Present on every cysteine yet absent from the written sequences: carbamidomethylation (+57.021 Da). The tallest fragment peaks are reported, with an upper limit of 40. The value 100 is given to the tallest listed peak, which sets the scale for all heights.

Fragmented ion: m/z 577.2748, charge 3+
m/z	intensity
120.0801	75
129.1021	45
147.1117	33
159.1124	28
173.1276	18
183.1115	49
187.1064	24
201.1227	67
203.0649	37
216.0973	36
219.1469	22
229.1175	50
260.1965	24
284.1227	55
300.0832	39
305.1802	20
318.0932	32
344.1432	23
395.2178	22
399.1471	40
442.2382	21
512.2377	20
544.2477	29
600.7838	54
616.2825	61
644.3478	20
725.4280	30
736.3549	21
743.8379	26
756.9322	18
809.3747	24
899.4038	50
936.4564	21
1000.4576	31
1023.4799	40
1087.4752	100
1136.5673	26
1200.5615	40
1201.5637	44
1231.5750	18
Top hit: LDDSVLSTYM(ox)FHGTK, probability 99%
Modified residues: oxidation on M10
Calculated monoisotopic mass: 1728.8029 Da
Residues the ladder does not order: L1-D2, S4-V5, Y9-F11, G13-T14
Interpreted peaks: 1087.48 = y9 | 120.08 = F immonium | 201.12 = a2 | 600.78 = y10(2+) | 899.40 = y7 | 229.12 = b2 | 129.10 = y1-H2O | 1201.56 = y10+i | 1023.48 = y9-CH4SO | 1200.56 = y10 | 300.08 = DDS-H2O internal | 203.06 = DS internal | 147.11 = y1 | 318.09 = DDS internal | 1000.46 = y8 | 544.25 = y9(2+) | 159.11 = SV-CO internal | 1136.57 = y10-CH4SO | 187.11 = SV internal | 344.14 = b3 | 442.24 = y4 | 936.46 = y8-CH4SO | 305.18 = y3 | 512.24 = b5-H2O

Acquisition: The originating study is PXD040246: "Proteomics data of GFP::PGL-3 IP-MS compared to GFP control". Organism: Caenorhabditis elegans. Digestion of the proteins employed trypsin. Instrument and fragmentation method: Orbitrap Exploris 480, HCD.